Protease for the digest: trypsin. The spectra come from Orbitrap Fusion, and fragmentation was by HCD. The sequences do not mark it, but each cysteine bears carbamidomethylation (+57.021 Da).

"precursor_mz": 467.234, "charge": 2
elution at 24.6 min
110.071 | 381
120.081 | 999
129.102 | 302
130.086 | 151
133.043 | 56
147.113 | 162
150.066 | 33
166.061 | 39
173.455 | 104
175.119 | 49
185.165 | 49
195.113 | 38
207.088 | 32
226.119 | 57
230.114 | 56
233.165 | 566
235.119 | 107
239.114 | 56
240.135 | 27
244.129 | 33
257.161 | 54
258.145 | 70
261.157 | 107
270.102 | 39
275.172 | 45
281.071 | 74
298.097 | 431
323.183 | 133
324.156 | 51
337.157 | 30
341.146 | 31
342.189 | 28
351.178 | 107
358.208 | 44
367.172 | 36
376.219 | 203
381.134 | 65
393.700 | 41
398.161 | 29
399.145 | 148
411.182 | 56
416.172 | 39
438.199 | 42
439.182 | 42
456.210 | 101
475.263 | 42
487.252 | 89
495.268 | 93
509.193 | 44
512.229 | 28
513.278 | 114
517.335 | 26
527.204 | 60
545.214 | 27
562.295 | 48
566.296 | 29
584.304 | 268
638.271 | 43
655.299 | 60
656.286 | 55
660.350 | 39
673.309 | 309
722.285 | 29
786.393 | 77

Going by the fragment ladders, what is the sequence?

The precursor has m/z 467.234 and charge 2+, which gives a neutral mass of 932.453 Da.

y fragments, read from the C-terminus, starting with one water and one proton (19.018):
y1 147.113: +128.095 = K
y2 275.172: +128.059 = Q
y3 376.219: +101.047 = T
y4 513.278: +137.059 = H
y5 673.309: +160.031 = C(+57.02)
y6 786.393: +113.084 = L/I
From the final y ion to the whole peptide (MH+): 147.07 = F

The peptide in the match is FICHTQK, at 932.454 Da by calculation. The masses do not tell L from I, so that choice is not read from the ladders.

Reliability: 99%
Annotated peaks: 110.071 = Imm-H | 120.081 = Imm-F | 129.102 = y(1)-H2O | 130.086 = y(1)-NH3 | 133.043 = Imm-C(cam) | 147.113 = y(1) | 230.114 = int(TQ) | 233.165 = a(2) | 239.114 = int(HT) | 257.161 = y(2)-H2O | 258.145 = y(2)-NH3 | 261.157 = b(2) | 270.102 = int(CH-CO) | 275.172 = y(2) | 298.097 = int(CH) | 337.157 = y(5)^2 | 358.208 = y(3)-H2O | 367.172 = int(HTQ) | 376.219 = y(3) | 381.134 = int(CHT-H2O) | 393.700 = y(6)^2 | 399.145 = int(CHT) | 411.182 = int(ICH) | 495.268 = y(4)-H2O | 512.229 = int(ICHT) | 513.278 = y(4) | 527.204 = int(CHTQ) | 655.299 = y(5)-H2O | 656.286 = y(5)-NH3 | 673.309 = y(5) | 786.393 = y(6)